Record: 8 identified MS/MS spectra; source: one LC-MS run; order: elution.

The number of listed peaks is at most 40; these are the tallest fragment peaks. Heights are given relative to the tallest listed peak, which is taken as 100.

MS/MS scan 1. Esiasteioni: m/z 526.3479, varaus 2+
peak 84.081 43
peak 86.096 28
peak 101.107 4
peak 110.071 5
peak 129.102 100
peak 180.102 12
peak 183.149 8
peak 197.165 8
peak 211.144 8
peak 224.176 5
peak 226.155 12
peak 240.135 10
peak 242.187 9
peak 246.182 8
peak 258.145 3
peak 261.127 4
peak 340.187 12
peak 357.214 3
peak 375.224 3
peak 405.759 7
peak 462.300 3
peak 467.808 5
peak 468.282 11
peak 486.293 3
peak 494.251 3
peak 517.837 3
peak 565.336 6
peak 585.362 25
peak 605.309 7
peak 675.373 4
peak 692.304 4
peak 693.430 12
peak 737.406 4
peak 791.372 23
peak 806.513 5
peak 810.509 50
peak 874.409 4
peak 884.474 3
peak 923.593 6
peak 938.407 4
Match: KLPKPLEKV 0.99
Labelled peaks:
peak 84.081 43 "imm K-NH3"
peak 86.096 28 "imm L/I"
peak 101.107 4 "a1"
peak 110.071 5 "none"
peak 129.102 100 "none"
peak 180.102 12 "none"
peak 183.149 8 "none"
peak 197.165 8 "none"
peak 211.144 8 "none"
peak 224.176 5 "b2-H2O"
peak 226.155 12 "none"
peak 240.135 10 "none"
peak 242.187 9 "b2"
peak 246.182 8 "y2"
peak 258.145 3 "none"
peak 261.127 4 "none"
peak 340.187 12 "int(PLE)"
peak 357.214 3 "y3-H2O"
peak 375.224 3 "y3"
peak 405.759 7 "y7^2"
peak 462.300 3 "y8^2"
peak 467.808 5 "b8^2"
peak 468.282 11 "int(KPLE)"
peak 486.293 3 "none"
peak 494.251 3 "none"
peak 517.837 3 "prec-NH3^2"
peak 565.336 6 "int(PKPLE)"
peak 585.362 25 "y5"
peak 605.309 7 "none"
peak 675.373 4 "none"
peak 692.304 4 "none"
peak 693.430 12 "int(PKPLEK)"
peak 737.406 4 "none"
peak 791.372 23 "none"
peak 806.513 5 "b7"
peak 810.509 50 "y7"
peak 874.409 4 "none"
peak 884.474 3 "none"
peak 923.593 6 "y8"
peak 938.407 4 "none"

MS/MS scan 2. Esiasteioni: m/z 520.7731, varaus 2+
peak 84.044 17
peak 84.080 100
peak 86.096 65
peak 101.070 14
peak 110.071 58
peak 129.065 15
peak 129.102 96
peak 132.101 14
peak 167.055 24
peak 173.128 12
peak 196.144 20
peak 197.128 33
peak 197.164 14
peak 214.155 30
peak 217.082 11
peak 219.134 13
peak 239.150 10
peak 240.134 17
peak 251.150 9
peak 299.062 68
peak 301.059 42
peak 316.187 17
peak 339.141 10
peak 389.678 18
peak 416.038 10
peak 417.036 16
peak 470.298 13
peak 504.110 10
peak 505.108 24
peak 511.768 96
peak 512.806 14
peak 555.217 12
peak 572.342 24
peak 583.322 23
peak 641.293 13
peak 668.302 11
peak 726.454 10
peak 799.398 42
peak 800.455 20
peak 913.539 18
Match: QISESNHLI 0.90
Labelled peaks:
peak 84.044 17 "imm E-H2O"
peak 84.080 100 "none"
peak 86.096 65 "imm L/I"
peak 101.070 14 "a1"
peak 110.071 58 "imm H"
peak 129.065 15 "none"
peak 129.102 96 "none"
peak 132.101 14 "y1"
peak 167.055 24 "none"
peak 173.128 12 "none"
peak 196.144 20 "none"
peak 197.128 33 "none"
peak 197.164 14 "none"
peak 214.155 30 "a2"
peak 217.082 11 "none"
peak 219.134 13 "none"
peak 239.150 10 "none"
peak 240.134 17 "y4-NH3^2"
peak 251.150 9 "none"
peak 299.062 68 "none"
peak 301.059 42 "none"
peak 316.187 17 "none"
peak 339.141 10 "int(SNH)"
peak 389.678 18 "b7-H2O^2"
peak 416.038 10 "none"
peak 417.036 16 "none"
peak 470.298 13 "none"
peak 504.110 10 "none"
peak 505.108 24 "none"
peak 511.768 96 "prec-H2O^2"
peak 512.806 14 "none"
peak 555.217 12 "none"
peak 572.342 24 "none"
peak 583.322 23 "y5"
peak 641.293 13 "b6-H2O"
peak 668.302 11 "none"
peak 726.454 10 "none"
peak 799.398 42 "y7"
peak 800.455 20 "none"
peak 913.539 18 "none"
Apparently also in the isolation window: KLLDQKPSL, charge 2, m/z 521.32; its peaks: y2 at 219.134, y3 at 316.187, b4 at 470.298, y5 at 572.342, b6 at 726.454, y7 at 800.455, y8 at 913.539

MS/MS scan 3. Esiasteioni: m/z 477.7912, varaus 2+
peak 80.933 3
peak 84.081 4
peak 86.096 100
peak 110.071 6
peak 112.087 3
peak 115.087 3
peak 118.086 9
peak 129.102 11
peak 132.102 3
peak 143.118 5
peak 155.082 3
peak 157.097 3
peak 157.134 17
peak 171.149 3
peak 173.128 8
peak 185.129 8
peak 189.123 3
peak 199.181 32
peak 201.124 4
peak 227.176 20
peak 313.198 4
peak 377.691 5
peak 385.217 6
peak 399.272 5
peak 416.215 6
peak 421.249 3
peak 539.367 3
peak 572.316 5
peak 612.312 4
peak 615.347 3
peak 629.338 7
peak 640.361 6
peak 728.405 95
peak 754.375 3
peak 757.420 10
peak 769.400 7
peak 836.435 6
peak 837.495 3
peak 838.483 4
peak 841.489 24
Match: ILGVRPSNV 0.98
Labelled peaks:
peak 80.933 3 "none"
peak 84.081 4 "none"
peak 86.096 100 "imm L/I"
peak 110.071 6 "none"
peak 112.087 3 "imm R-NH3"
peak 115.087 3 "none"
peak 118.086 9 "y1"
peak 129.102 11 "int(GV-CO)"
peak 132.102 3 "none"
peak 143.118 5 "none"
peak 155.082 3 "none"
peak 157.097 3 "int(GV)"
peak 157.134 17 "none"
peak 171.149 3 "none"
peak 173.128 8 "none"
peak 185.129 8 "none"
peak 189.123 3 "none"
peak 199.181 32 "a2"
peak 201.124 4 "none"
peak 227.176 20 "b2"
peak 313.198 4 "int(GVR)"
peak 377.691 5 "none"
peak 385.217 6 "none"
peak 399.272 5 "none"
peak 416.215 6 "y4"
peak 421.249 3 "y8^2"
peak 539.367 3 "b5"
peak 572.316 5 "y5"
peak 612.312 4 "none"
peak 615.347 3 "none"
peak 629.338 7 "none"
peak 640.361 6 "none"
peak 728.405 95 "y7"
peak 754.375 3 "none"
peak 757.420 10 "none"
peak 769.400 7 "none"
peak 836.435 6 "none"
peak 837.495 3 "b8"
peak 838.483 4 "none"
peak 841.489 24 "y8"

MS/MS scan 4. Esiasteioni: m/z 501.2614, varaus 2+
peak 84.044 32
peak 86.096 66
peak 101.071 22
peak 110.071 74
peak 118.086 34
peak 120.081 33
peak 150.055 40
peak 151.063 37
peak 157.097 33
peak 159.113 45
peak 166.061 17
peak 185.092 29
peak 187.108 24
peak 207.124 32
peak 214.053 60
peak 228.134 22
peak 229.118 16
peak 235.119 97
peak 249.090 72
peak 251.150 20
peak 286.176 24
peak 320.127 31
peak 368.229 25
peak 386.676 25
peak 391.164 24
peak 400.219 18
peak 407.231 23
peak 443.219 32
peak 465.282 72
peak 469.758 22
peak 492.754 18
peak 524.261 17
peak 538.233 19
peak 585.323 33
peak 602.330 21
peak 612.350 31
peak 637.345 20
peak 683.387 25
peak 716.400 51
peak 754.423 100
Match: SVTEPLEQV 0.90
Labelled peaks:
peak 84.044 32 "imm E-H2O"
peak 86.096 66 "imm L/I"
peak 101.071 22 "imm Q"
peak 110.071 74 "none"
peak 118.086 34 "y1"
peak 120.081 33 "none"
peak 150.055 40 "none"
peak 151.063 37 "none"
peak 157.097 33 "none"
peak 159.113 45 "a2"
peak 166.061 17 "none"
peak 185.092 29 "none"
peak 187.108 24 "b2"
peak 207.124 32 "none"
peak 214.053 60 "none"
peak 228.134 22 "y2-H2O"
peak 229.118 16 "y2-NH3"
peak 235.119 97 "none"
peak 249.090 72 "none"
peak 251.150 20 "none"
peak 286.176 24 "none"
peak 320.127 31 "none"
peak 368.229 25 "none"
peak 386.676 25 "none"
peak 391.164 24 "none"
peak 400.219 18 "none"
peak 407.231 23 "none"
peak 443.219 32 "none"
peak 465.282 72 "none"
peak 469.758 22 "none"
peak 492.754 18 "prec-NH3^2"
peak 524.261 17 "none"
peak 538.233 19 "none"
peak 585.323 33 "y5"
peak 602.330 21 "none"
peak 612.350 31 "none"
peak 637.345 20 "none"
peak 683.387 25 "none"
peak 716.400 51 "none"
peak 754.423 100 "none"
Apparently also in the isolation window: TM[Oxidation]AAFPHLV, charge 2, m/z 501.76; its peaks: b2 at 249.090, b3 at 320.127, y3 at 368.229, b4 at 391.164, y4 at 465.282, b5 at 538.233, y5 at 612.350, y6 at 683.387, y7 at 754.423

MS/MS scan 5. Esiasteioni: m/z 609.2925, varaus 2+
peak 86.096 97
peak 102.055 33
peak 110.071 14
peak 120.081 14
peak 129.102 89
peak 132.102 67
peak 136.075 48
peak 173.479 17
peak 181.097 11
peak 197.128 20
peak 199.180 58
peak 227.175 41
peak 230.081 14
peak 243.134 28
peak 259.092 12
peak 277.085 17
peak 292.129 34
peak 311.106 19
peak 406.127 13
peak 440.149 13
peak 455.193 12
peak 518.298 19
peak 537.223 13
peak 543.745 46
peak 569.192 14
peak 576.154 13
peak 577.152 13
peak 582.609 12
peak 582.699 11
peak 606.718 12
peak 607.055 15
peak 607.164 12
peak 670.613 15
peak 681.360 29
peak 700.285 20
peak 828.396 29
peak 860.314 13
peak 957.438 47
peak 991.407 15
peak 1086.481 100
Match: IIYQYM[Oxidation]EEI 0.99
Labelled peaks:
peak 86.096 97 "imm L/I"
peak 102.055 33 "imm E"
peak 110.071 14 "none"
peak 120.081 14 "none"
peak 129.102 89 "none"
peak 132.102 67 "y1"
peak 136.075 48 "imm Y"
peak 173.479 17 "none"
peak 181.097 11 "none"
peak 197.128 20 "none"
peak 199.180 58 "a2"
peak 227.175 41 "b2"
peak 230.081 14 "none"
peak 243.134 28 "y2-H2O"
peak 259.092 12 "int(EE)"
peak 277.085 17 "int(M[Oxidation]E)"
peak 292.129 34 "int(YQ)"
peak 311.106 19 "int(YM[Oxidation])"
peak 406.127 13 "int(M[Oxidation]EE)"
peak 440.149 13 "int(YM[Oxidation]E)"
peak 455.193 12 "int(YQY)"
peak 518.298 19 "b4"
peak 537.223 13 "y4"
peak 543.745 46 "none"
peak 569.192 14 "int(YM[Oxidation]EE)"
peak 576.154 13 "none"
peak 577.152 13 "none"
peak 582.609 12 "none"
peak 582.699 11 "none"
peak 606.718 12 "none"
peak 607.055 15 "none"
peak 607.164 12 "none"
peak 670.613 15 "none"
peak 681.360 29 "b5"
peak 700.285 20 "y5"
peak 828.396 29 "b6"
peak 860.314 13 "none"
peak 957.438 47 "b7"
peak 991.407 15 "y7"
peak 1086.481 100 "b8"

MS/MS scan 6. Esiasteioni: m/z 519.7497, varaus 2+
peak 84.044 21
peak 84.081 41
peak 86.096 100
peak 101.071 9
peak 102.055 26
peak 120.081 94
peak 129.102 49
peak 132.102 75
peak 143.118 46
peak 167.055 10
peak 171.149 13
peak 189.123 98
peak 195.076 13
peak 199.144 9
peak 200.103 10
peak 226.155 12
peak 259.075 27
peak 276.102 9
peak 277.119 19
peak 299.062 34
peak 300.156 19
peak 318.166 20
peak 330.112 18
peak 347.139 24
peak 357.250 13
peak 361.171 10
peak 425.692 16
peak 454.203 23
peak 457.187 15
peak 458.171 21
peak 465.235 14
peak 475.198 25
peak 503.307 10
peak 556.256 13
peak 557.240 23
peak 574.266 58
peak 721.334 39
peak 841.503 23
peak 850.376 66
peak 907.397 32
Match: QM[Oxidation]AQVFEGL 0.99
Labelled peaks:
peak 84.044 21 "imm E-H2O"
peak 84.081 41 "none"
peak 86.096 100 "imm L/I"
peak 101.071 9 "a1"
peak 102.055 26 "imm E"
peak 120.081 94 "imm F"
peak 129.102 49 "none"
peak 132.102 75 "y1"
peak 143.118 46 "none"
peak 167.055 10 "none"
peak 171.149 13 "none"
peak 189.123 98 "y2"
peak 195.076 13 "none"
peak 199.144 9 "none"
peak 200.103 10 "int(AQ)"
peak 226.155 12 "none"
peak 259.075 27 "b2-NH3"
peak 276.102 9 "b2"
peak 277.119 19 "int(FE)"
peak 299.062 34 "none"
peak 300.156 19 "y3-H2O"
peak 318.166 20 "y3"
peak 330.112 18 "b3-NH3"
peak 347.139 24 "b3"
peak 357.250 13 "none"
peak 361.171 10 "none"
peak 425.692 16 "none"
peak 454.203 23 "none"
peak 457.187 15 "b4-H2O"
peak 458.171 21 "b4-NH3"
peak 465.235 14 "y4"
peak 475.198 25 "b4"
peak 503.307 10 "none"
peak 556.256 13 "b5-H2O"
peak 557.240 23 "b5-NH3"
peak 574.266 58 "b5"
peak 721.334 39 "b6"
peak 841.503 23 "none"
peak 850.376 66 "b7"
peak 907.397 32 "b8"

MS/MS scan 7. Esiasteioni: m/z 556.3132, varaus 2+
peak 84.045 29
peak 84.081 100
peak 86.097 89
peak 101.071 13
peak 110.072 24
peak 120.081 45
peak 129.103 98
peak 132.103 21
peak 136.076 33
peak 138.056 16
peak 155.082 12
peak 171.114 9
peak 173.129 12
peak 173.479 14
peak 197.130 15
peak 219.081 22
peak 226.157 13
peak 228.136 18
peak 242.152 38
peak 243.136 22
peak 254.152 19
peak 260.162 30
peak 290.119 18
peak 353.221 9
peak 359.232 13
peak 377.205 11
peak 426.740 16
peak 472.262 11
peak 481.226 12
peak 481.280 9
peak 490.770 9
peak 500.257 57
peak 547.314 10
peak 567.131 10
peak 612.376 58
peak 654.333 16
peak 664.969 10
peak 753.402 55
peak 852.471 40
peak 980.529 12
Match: AM[Oxidation]APLPGVVQI 0.99
Labelled peaks:
peak 84.045 29 "imm Q-NH3"
peak 84.081 100 "none"
peak 86.097 89 "imm L/I"
peak 101.071 13 "imm Q"
peak 110.072 24 "none"
peak 120.081 45 "none"
peak 129.103 98 "none"
peak 132.103 21 "y1"
peak 136.076 33 "none"
peak 138.056 16 "none"
peak 155.082 12 "b2-CH4SO"
peak 171.114 9 "none"
peak 173.129 12 "none"
peak 173.479 14 "none"
peak 197.130 15 "none"
peak 219.081 22 "b2"
peak 226.157 13 "none"
peak 228.136 18 "int(VQ)"
peak 242.152 38 "y2-H2O"
peak 243.136 22 "y2-NH3"
peak 254.152 19 "int(PGV)"
peak 260.162 30 "y2"
peak 290.119 18 "b3"
peak 353.221 9 "int(PGVV)"
peak 359.232 13 "y3"
peak 377.205 11 "none"
peak 426.740 16 "none"
peak 472.262 11 "a5"
peak 481.226 12 "none"
peak 481.280 9 "int(PGVVQ)"
peak 490.770 9 "none"
peak 500.257 57 "b5"
peak 547.314 10 "prec-H2O^2"
peak 567.131 10 "none"
peak 612.376 58 "y6"
peak 654.333 16 "b7"
peak 664.969 10 "none"
peak 753.402 55 "b8"
peak 852.471 40 "b9"
peak 980.529 12 "b10"

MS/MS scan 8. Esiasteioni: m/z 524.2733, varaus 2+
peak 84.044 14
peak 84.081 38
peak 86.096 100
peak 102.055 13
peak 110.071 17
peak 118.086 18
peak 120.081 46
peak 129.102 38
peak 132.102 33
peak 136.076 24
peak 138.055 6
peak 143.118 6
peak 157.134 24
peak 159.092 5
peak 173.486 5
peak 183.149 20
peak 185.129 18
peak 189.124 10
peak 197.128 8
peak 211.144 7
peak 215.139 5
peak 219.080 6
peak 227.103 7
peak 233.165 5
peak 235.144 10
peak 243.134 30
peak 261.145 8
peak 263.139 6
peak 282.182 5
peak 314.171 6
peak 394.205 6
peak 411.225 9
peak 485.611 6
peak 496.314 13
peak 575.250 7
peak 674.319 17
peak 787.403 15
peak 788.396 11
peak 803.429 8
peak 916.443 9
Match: AM[Oxidation]IDQVLEL 0.99
Labelled peaks:
peak 84.044 14 "imm E-H2O"
peak 84.081 38 "none"
peak 86.096 100 "imm L/I"
peak 102.055 13 "imm E"
peak 110.071 17 "none"
peak 118.086 18 "none"
peak 120.081 46 "none"
peak 129.102 38 "none"
peak 132.102 33 "y1"
peak 136.076 24 "none"
peak 138.055 6 "none"
peak 143.118 6 "none"
peak 157.134 24 "none"
peak 159.092 5 "none"
peak 173.486 5 "none"
peak 183.149 20 "none"
peak 185.129 18 "none"
peak 189.124 10 "none"
peak 197.128 8 "none"
peak 211.144 7 "none"
peak 215.139 5 "none"
peak 219.080 6 "b2"
peak 227.103 7 "none"
peak 233.165 5 "none"
peak 235.144 10 "none"
peak 243.134 30 "y2-H2O"
peak 261.145 8 "y2"
peak 263.139 6 "none"
peak 282.182 5 "none"
peak 314.171 6 "none"
peak 394.205 6 "none"
peak 411.225 9 "none"
peak 485.611 6 "none"
peak 496.314 13 "none"
peak 575.250 7 "b5"
peak 674.319 17 "b6"
peak 787.403 15 "b7"
peak 788.396 11 "none"
peak 803.429 8 "none"
peak 916.443 9 "b8"

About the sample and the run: Species sampled: Homo sapiens. Sample conditions: run type: fraction series; strain: SK-N-MC expressing HLA-A*02:01; material: cells; health: Ewing sarcoma; treatment: interferon gamma; dose: 100 IU/mL; time: 24 h; extract: HLA class I peptides (bb7.2 immunoprecipitation); fraction: 6. Enzyme: none (no digestion step). Instrument used: Orbitrap Fusion. Fragmentation used: HCD.